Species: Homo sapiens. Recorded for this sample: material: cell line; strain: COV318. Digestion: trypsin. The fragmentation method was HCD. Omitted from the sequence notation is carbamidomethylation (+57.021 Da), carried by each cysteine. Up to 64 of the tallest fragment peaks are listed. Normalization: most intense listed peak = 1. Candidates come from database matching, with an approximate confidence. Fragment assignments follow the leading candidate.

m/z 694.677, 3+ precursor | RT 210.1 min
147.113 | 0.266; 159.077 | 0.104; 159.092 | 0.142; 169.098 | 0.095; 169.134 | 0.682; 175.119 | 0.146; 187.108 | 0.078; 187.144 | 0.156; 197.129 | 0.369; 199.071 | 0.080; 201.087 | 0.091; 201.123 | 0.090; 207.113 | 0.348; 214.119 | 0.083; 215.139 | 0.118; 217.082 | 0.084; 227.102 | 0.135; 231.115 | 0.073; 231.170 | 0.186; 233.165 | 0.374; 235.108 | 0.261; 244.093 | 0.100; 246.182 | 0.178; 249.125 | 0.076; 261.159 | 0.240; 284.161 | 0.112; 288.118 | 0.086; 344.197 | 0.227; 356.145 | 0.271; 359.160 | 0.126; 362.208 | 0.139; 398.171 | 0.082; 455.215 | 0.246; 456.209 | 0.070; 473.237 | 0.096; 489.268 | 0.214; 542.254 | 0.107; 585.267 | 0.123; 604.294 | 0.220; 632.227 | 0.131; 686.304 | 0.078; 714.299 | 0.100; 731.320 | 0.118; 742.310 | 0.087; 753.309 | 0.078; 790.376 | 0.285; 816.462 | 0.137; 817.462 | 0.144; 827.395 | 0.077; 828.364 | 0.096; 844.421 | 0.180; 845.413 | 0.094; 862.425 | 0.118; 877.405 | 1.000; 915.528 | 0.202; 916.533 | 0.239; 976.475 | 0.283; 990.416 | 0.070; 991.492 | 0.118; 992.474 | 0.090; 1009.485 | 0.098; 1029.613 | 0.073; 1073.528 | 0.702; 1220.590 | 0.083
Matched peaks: y1 +K (147.11); y2 +V (246.18); y4 +NE (489.27); y5 +D (604.29); y6 +W (790.38); y7 +S (877.41); y8 +V (976.48); y9 +P (1073.53); y10 +F (1220.59); b2 +IF (261.16); b3 +T (362.21); b8 (862.43); b3-H2O (344.20); b8-H2O (844.42); b8-NH3 (845.41); b9-H2O (991.49); b9-NH3 (992.47); a2 (233.17); internal VS-H2O (169.10); internal PV-CO (169.13); internal VS (187.11); internal TL-CO (187.14); internal PV (197.13); internal SE-H2O (199.07); internal TL (215.14); internal SE (217.08); internal FT-H2O (231.12); internal NE (244.09); internal FT (249.13); internal PVS (284.16); internal EFPV (473.24); internal PVSWD (585.27); immonium W (159.09)
Peptide candidates:
#1 IFTLGNSEFPVSWDNEVK, probability 0.99
PTMs: none; Elemental formula: C96H140N22O30; Matched intensity: 63%; Bond coverage: 11 of 17; Protein's organism: Homo sapiens